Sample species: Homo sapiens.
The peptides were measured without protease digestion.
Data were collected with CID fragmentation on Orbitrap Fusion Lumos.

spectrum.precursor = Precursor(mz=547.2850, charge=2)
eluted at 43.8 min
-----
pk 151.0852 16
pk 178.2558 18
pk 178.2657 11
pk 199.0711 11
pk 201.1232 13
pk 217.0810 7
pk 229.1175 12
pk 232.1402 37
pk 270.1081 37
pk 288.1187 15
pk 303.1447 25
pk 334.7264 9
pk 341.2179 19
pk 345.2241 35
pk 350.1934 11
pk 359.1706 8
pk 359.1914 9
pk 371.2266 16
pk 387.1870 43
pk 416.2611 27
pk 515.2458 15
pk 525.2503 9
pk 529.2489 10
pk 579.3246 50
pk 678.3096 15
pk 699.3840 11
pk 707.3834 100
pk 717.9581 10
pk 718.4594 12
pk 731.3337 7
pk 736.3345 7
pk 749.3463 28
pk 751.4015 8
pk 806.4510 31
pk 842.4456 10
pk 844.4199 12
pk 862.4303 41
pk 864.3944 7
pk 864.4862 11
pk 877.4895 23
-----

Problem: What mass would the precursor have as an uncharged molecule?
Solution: A neutral mass of 1092.555 Da follows from (m/z − 1.00728) × 2.

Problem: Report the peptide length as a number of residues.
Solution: Peptide length = 10 residues.

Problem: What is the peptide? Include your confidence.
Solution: DTAVQYAIGR (0.99)

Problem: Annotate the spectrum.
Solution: b_2-H2O 199.0711, b_2 217.0810, y_2 232.1402, b_3-H2O 270.1081, b_3 288.1187, y_3 345.2241, a_4 359.1914, b_4 387.1870, y_4 416.2611, b_5 515.2458, y_5 579.3246, b_6 678.3096, y_6 707.3834, b_7-H2O 731.3337, b_7 749.3463, y_7 806.4510, b_8-H2O 844.4199, b_8 862.4303, y_8 877.4895

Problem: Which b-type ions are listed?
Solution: b2, b3, b4, b5, b6, b7 and b8.

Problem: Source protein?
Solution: Cleavage stimulation factor subunit 1 (CSTF1, Q05048), residues 62 to 71.